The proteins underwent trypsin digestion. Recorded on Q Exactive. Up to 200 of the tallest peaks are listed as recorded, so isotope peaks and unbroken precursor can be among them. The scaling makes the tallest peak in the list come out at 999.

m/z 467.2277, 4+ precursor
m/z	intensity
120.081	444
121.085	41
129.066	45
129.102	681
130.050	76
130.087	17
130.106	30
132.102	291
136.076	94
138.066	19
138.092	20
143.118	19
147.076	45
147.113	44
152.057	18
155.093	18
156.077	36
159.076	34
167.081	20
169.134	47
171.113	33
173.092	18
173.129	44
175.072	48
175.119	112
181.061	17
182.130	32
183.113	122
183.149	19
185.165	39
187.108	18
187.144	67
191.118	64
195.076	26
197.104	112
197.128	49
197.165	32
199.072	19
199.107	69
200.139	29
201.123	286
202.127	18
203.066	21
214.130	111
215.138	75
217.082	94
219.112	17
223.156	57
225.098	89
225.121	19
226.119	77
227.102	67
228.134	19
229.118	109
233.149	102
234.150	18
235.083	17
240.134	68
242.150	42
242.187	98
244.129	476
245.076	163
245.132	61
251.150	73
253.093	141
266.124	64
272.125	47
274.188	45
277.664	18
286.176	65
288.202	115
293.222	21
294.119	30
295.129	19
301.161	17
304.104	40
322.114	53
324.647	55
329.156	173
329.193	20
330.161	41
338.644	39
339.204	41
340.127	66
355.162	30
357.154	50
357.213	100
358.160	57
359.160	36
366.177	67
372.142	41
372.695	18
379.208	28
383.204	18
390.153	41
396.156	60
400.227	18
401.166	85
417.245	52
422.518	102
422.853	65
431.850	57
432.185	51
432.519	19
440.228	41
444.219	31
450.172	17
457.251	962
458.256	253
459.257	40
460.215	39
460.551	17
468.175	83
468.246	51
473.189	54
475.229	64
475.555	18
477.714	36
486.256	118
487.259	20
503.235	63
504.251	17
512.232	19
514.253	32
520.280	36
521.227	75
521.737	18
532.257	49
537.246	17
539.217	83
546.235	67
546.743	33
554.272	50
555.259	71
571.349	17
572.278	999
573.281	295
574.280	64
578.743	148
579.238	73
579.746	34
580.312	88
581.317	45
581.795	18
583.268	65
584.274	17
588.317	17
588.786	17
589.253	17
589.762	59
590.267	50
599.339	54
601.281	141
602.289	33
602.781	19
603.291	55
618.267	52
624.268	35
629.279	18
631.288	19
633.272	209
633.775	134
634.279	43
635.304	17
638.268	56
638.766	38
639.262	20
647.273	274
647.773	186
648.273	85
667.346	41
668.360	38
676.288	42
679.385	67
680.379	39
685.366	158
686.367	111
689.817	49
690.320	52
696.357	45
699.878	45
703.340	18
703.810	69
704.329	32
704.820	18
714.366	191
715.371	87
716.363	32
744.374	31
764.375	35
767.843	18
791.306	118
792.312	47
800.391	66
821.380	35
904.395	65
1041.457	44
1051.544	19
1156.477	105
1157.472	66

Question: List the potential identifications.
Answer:
* DSHQAHDIHDHLQVTL (high)

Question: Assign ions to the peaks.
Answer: y1 (132.102); a2 (175.072); b2 (203.066); y2-18 (215.138); y2 (233.149); y2 iso1 (234.150); b3-18 (322.114); b6^2+ (338.644); b3 (340.127); b7^2+ (396.156); b11^3+ (431.850); b11^3+ iso1 (432.185); b11^3+ iso2 (432.519); b4-18 (450.172); b13^3+ (512.232); b9^2+ (521.227); b5 (539.217); b10^2+ (578.743); b11-18^2+ (638.268); b11-18^2+ iso1 (638.766); b11-18^2+ iso2 (639.262); b11^2+ (647.273); b11^2+ iso1 (647.773); b11^2+ iso2 (648.273); b6 (676.288); b12^2+ (703.810); b13^2+ (767.843); b7 (791.306); b7 iso1 (792.312); b8 (904.395); b9 (1041.457); b10 (1156.477); b10 iso1 (1157.472)